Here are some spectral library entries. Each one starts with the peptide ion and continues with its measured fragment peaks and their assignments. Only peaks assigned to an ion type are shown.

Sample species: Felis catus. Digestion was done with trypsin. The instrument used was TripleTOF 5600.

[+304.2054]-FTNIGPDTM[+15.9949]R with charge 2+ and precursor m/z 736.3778
175.119	346	y1
359.204	999	y3-CH4SO
423.204	241	y3
424.283	171	a1
452.284	923	b1
553.323	237	b2
628.309	493	y6-CH4SO
667.367	577	b3
692.305	232	y6
752.465	231	a4
780.468	246	b4
805.383	138	y7
855.437	466	y8-CH4SO
1020.478	375	y9
1049.559	252	b7
Match probability: 0.99

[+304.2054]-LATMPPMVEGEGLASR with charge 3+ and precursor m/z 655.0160
104.051	175	imm. M
158.091	118	y1-NH3
175.118	272	y1
187.070	115	internal EG
244.094	128	internal GEG
245.126	102	y2-NH3
316.163	97	y3-NH3
326.155	156	internal MPP
328.166	101	internal PMV
333.187	146	y3
418.292	736	b1
461.336	71	a2
489.330	766	b2
503.290	581	y5
562.387	64	a3
572.369	999	b3-H2O
590.380	961	b3
632.339	122	y6
689.362	654	y7
693.424	128	a4
703.412	64	b4-H2O
721.419	943	b4
800.390	97	y8-H2O
818.395	822	y8
917.458	507	y9
1145.556	421	y11
1242.606	75	y12
Match probability: 0.99